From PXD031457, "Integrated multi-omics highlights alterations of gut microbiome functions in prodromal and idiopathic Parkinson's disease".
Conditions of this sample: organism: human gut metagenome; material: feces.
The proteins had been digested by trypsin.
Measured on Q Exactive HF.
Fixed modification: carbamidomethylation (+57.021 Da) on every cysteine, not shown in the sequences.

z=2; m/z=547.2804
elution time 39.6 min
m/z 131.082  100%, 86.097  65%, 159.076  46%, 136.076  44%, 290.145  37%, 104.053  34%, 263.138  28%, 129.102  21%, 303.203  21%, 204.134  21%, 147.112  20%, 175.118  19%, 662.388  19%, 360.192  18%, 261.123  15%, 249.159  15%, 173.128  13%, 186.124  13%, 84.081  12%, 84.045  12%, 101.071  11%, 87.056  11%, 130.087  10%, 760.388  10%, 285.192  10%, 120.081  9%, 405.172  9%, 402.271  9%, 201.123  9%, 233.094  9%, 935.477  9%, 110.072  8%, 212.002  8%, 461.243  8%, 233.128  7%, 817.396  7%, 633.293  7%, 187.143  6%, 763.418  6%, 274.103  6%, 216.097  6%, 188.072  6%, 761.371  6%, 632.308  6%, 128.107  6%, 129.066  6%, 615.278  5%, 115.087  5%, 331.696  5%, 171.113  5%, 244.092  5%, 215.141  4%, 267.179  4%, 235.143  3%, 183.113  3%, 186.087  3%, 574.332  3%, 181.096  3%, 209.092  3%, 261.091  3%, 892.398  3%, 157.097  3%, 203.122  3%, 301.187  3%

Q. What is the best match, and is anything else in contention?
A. SAGDTPYVVGK (high)

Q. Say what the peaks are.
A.
ion	m/z
immonium K-NH3	84.081
y1-H2O+	129.102
y1-NH3+	130.087
a2+	131.082
immonium Y	136.076
y1+	147.112
b2+	159.076
y2-H2O+	186.124
y2+	204.134
b3+	216.097
internal AGD	244.092
internal GDT	274.103
y3-H2O+	285.192
y3+	303.203
y6++	331.696
internal PYV	360.192
y4+	402.271
internal TPYV	461.243
y6+	662.388
y9+	935.477

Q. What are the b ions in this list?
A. b2 and b3.